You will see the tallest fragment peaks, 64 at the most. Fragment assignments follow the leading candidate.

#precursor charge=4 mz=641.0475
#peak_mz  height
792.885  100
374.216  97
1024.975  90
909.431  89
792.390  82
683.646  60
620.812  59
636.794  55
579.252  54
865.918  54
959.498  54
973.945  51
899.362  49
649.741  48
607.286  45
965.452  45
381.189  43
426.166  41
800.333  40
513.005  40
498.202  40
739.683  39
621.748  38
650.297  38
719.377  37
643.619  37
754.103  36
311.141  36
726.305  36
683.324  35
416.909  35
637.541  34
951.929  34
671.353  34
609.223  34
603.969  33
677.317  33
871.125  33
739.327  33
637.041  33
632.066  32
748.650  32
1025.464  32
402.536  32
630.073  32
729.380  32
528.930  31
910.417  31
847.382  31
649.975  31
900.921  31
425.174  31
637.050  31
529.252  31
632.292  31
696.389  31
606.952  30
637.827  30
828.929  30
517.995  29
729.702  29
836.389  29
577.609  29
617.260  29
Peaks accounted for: b4-NH3 = 311.141, y6 2+ = 374.216, int. VGHS = 381.189, b5-H2O = 425.174, b5-NH3 = 426.166, y15 3+ = 577.609, y11 2+ = 620.812, parent-NH3 4+ = 636.794, parent-NH3 4+ isotope = 637.041, parent-NH3 4+ isotope = 637.050, y18 3+ = 683.324, b8-H2O = 726.305, y14 2+ = 792.390, y14 2+ isotope = 792.885, y15 2+ = 865.918, b18-NH3 2+ = 899.362, y16-NH3 2+ = 900.921, y16 2+ = 909.431, y8 = 959.498, y17-NH3 2+ = 965.452, y17 2+ = 973.945
Shortlist:
* QAGADATESFEDVGHSPDAREMLK (prob. 0.90)
Formula: C106H165N31O41S | Matched intensity: 41% | Measured neutral mass: 2560.161 Da | Stretches of unproven order: Q1-A6, E11-V13, G14-S16, P17-D18, A19-K24

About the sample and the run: This one is from Mus musculus. Sample conditions: material: liver; extract: endogenous peptide extract. There was no protease digestion in this experiment. Spectra from timsTOF HT.